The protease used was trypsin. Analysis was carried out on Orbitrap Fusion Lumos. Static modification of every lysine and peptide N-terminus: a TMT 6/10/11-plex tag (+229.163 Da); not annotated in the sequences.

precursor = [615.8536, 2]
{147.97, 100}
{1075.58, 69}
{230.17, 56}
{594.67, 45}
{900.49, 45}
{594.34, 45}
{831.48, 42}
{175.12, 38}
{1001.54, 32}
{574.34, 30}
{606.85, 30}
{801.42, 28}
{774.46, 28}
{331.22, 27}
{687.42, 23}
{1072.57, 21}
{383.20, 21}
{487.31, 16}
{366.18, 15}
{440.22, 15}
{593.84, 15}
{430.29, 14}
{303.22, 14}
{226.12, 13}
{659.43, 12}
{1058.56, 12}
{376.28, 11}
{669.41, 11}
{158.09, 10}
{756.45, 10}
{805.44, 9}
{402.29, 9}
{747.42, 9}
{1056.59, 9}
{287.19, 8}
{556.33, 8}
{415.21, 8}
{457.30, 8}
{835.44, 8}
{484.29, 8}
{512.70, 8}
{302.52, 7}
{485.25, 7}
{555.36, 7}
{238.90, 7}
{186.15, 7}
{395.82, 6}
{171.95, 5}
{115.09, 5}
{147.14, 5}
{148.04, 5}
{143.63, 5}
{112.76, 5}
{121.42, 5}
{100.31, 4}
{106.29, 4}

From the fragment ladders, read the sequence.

A neutral mass of 1229.693 Da follows from the precursor at m/z 615.8536 with charge 2+.

y series, C-terminal end first, starting from the mass of water plus a proton (19.018):
y1 175.12: +156.10 = R
y ion 801.42: +626.30 = a gap that this step does not resolve
y ion 900.49: +99.07 = V
From the end of the y ladder to the whole peptide (MH+): 330.21 = T with the terminal +229.16

Take a proton (1.007) as the start and read the b series from the N-terminus:
b1 331.22: +330.21 = T with the terminal +229.16
b2 430.29: +99.07 = V
b3 487.31: +57.02 = G
b4 574.34: +87.03 = S
b5 687.42: +113.08 = L/I
b6 774.46: +87.04 = S
b7 831.48: +57.02 = G
b9 1056.59: +225.11 = a gap that fits P + Q (order open)
What is left from the last b ion to MH+ less water: 156.10 = R

From these steps alone: TVGSLSG<gap 225.11>R. L is written for L/I.

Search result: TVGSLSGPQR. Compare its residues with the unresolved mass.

225.11 Da is PQ, whose residues add up to 225.111.
Peptide mass: 1229.693 Da (calculated).

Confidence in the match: confident
Peak assignments: 158.09 (y1-NH3) | 175.12 (y1) | 226.12 (int. PQ) | 230.17 (whole tag) | 303.22 (a1) | 331.22 (b1) | 383.20 (y3-NH3) | 402.29 (a2) | 430.29 (b2) | 440.22 (y4-NH3) | 487.31 (b3) | 556.33 (b4-H2O) | 574.34 (b4) | 606.85 (precursor-H2O++) | 659.43 (a5) | 669.41 (b5-H2O) | 687.42 (b5) | 756.45 (b6-H2O) | 774.46 (b6) | 801.42 (y8) | 831.48 (b7) | 900.49 (y9) | 1056.59 (b9)